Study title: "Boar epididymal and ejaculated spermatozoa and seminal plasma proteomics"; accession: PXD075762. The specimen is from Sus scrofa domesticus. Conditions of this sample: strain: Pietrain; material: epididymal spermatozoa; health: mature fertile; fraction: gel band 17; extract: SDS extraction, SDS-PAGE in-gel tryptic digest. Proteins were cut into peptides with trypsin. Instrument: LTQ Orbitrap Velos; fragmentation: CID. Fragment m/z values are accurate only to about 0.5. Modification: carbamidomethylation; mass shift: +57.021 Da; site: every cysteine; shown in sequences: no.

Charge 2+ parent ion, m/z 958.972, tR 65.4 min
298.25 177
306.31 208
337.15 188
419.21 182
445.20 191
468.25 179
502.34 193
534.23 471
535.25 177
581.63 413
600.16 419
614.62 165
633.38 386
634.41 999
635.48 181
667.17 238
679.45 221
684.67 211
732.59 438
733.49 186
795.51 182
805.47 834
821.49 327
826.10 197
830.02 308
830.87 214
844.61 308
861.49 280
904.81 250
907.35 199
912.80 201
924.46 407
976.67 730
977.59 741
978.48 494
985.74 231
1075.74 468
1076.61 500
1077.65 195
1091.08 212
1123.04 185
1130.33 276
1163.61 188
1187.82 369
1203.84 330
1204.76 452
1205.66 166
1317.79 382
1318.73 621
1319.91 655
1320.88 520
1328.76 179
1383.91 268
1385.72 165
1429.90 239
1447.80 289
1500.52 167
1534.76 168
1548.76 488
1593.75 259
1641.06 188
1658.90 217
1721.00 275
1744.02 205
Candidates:
* LQQTQNQ[Deamidated]VDEVVDIMR, less likely, 25%
* LQQ[Deamidated]TQNQVDEVVDIMR, less likely, 20%
* LQQTQN[Deamidated]QVDEVVDIMR, less likely, 20%
* LQ[Deamidated]QTQNQVDEVVDIMR, less likely, 15%
* something unlisted, less likely, 20%
Same sequence; the site is what is uncertain.
Neutral mass: 1915.929 Da
Ions assigned under the best match:
- 976.67: y(8)
- 1318.73: y(11)
- 534.23: y(4)
- 1075.74: y(9)
- 1204.76: y(10)
- 732.59: y(6)
- 633.38: y(5)
- 844.61: y(7)-NH3
- 861.49: y(7)
- 1383.91: b(12)
- 1429.90: y(12)-NH3
- 1658.90: y(14)-NH3
- 306.31: y(2)
- 733.49: y(6) isotope
- 535.25: y(4) isotope
- 1205.66: y(10) isotope